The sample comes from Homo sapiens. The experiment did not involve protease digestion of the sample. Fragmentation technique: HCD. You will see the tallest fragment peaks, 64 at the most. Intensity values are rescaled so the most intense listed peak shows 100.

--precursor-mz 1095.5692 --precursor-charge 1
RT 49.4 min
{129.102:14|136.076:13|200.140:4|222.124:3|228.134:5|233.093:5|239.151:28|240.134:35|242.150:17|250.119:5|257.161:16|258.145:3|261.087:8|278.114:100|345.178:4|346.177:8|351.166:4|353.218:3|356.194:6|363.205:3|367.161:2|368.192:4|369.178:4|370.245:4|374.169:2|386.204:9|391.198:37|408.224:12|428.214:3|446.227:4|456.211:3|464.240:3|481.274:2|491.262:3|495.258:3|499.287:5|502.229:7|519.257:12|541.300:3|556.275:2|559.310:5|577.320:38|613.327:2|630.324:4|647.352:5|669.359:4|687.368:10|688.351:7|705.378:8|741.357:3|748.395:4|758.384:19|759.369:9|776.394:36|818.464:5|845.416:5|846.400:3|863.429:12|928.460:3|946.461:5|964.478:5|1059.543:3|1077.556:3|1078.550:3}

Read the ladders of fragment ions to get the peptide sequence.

In neutral form, the 1+ precursor at m/z 1095.5692 has a mass of 1094.562 Da.

y series from the C-terminal end, starting value H2O + H+ (19.018):
y(n) 577.320: +558.302 = an unresolved gap
y(n) 705.378: +128.058 = Q
y(n) 818.464: +113.086 = L/I
Remainder from the last y ion to MH+: 277.11 = a gap that fits N + Y (order open)

Series: b; read from: N-terminus; start: a proton (1.007):
b2 278.114: +277.107 = a gap that fits N + Y (order open)
b3 391.198: +113.084 = L/I
b4 519.257: +128.059 = Q
b5 647.352: +128.095 = K
b6 776.394: +129.042 = E
b7 863.429: +87.035 = S
b8 964.478: +101.049 = T
The gap from the last b ion to the whole peptide (MH+, less water) is 113.08, which corresponds to L/I

Sequence with mass gaps: <277.107>LQKESTL. L stands for leucine or isoleucine, which have the same mass.

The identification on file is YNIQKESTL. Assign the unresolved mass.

YN accounts for the 277.107 gap (calc. 277.106).
Whole peptide: calculated 1094.561 Da, measured 1094.562.

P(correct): 99%
Fragment ions:
136.076 imm. Y
200.140 NI-CO internal
228.134 NI internal
240.134 KE-H2O internal
242.150 IQ internal
250.119 a2
257.161 QK internal
258.145 KE internal
278.114 b2
345.178 KES internal
356.194 NIQ internal
363.205 a3
368.192 QKE-H2O internal
370.245 IQK internal
386.204 QKE internal
391.198 b3
446.227 KEST internal
491.262 a4
499.287 IQKE internal
502.229 b4-NH3
519.257 b4
559.310 y5-H2O
577.320 y5
630.324 b5-NH3
647.352 b5
687.368 y6-H2O
688.351 y6-NH3
705.378 y6
748.395 a6
758.384 b6-H2O
759.369 b6-NH3
776.394 b6
818.464 y7
845.416 b7-H2O
846.400 b7-NH3
863.429 b7
946.461 b8-H2O
964.478 b8
1077.556 parent-H2O
1078.550 parent-NH3